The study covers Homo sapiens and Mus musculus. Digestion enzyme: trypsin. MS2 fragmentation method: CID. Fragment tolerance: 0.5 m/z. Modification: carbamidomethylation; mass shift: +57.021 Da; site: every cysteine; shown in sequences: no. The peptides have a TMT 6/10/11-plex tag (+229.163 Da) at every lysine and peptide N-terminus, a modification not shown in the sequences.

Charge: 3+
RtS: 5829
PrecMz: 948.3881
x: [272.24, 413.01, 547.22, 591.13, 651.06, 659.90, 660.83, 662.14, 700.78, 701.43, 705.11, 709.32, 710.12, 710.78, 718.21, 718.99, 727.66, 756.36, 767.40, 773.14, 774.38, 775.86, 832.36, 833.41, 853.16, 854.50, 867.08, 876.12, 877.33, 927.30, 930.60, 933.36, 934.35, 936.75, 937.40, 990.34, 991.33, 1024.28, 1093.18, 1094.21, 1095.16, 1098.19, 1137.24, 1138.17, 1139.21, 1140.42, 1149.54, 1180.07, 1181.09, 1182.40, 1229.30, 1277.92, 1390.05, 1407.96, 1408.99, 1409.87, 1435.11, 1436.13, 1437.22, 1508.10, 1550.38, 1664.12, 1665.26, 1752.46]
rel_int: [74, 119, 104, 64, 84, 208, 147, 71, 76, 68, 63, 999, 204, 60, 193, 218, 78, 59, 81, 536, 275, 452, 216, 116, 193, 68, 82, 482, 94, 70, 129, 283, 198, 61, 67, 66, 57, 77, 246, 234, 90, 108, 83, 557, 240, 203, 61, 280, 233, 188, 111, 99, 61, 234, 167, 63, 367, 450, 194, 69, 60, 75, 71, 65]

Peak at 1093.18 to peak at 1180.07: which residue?
That is a gap of 86.89, so it matches serine (S) (residue mass 87.03).

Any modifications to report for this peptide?
Nope.

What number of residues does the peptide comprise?
Residues: 21.

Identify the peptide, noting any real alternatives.
MVCDCENPTVDLSCCPECDPR
Confidence: 99%
Runners-up: none

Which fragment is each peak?
272.24: y2, 773.14: y6, 933.36: y7, 1093.18: y8, 1180.07: y9, 705.11: y11(2+), 853.16: y14(2+), 1024.28: b6, 1138.17: b7, 718.21: b10(2+), 1550.38: b11, 775.86: b11(2+), 832.36: b12(2+), 876.12: b13(2+), 1229.30: b18(2+), 709.32: b10-18(2+), 547.22: y4 or y8(2+), 934.35: y7 iso1, 1139.21: b7 iso1, 1181.09: y9 iso1

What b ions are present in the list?
b6, b7, b10, b11, b12, b13 and b18.

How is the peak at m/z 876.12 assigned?
You are looking at b13(2+) at m/z 876.12, which corresponds to the first 13 residues (MVCDCENPTVDLS), charge 2+.

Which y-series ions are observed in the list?
y2, y6, y7, y8, y9, y11 and y14.